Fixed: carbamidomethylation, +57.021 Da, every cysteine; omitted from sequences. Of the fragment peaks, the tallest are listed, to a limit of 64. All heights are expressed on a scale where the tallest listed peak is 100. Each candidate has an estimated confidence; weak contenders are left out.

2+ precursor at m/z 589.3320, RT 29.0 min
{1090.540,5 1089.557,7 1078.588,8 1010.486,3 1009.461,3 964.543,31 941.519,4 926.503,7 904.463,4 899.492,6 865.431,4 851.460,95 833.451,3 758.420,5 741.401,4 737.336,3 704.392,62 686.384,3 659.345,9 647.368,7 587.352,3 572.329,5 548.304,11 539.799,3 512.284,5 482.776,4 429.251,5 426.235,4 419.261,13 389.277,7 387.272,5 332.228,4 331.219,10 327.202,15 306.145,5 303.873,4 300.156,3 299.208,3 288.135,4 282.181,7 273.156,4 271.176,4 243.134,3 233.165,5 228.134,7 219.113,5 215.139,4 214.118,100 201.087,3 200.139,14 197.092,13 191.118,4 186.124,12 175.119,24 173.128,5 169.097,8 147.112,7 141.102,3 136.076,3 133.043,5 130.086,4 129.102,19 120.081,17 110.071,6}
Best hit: VNIFGVESGKK
Confidence in the match: 99%
Other possibilities: n/a
Error: -0.7 ppm
Share of listed intensity explained: 69%
Protein's organism: Homo sapiens
Precursor neutral mass: 1176.649 Da
Order taken from the database: G9-K10
Ion assignments: Imm-F = 120.081, y1-18 = 129.102, y1-17 = 130.086, y1 = 147.112, a2 = 186.124, b2-17 = 197.092, int. NI-28 = 200.139, b2 = 214.118, int. NI = 228.134, int. SGK = 273.156, a3 = 299.208, b3 = 327.202, y3 = 332.228, y4 = 419.261, y8(2+) = 426.235, y9(2+) = 482.776, y10(2+) = 539.799, y5 = 548.304, y6 = 647.368, y7-18 = 686.384, y7 = 704.392, y8-18 = 833.451, y8 = 851.460, y9 = 964.543, y10 = 1078.588

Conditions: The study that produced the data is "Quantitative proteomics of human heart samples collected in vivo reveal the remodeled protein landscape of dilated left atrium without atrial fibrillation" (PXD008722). This sample is of Homo sapiens origin. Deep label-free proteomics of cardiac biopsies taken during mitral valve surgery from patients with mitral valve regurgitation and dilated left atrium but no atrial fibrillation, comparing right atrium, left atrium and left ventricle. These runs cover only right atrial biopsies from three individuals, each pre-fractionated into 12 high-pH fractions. Sample conditions: material: right atrium biopsy; clinical group: mitral valve regurgitation; fraction: 4. The digestion used trypsin. MS2 spectra: HCD, acquired on Q Exactive.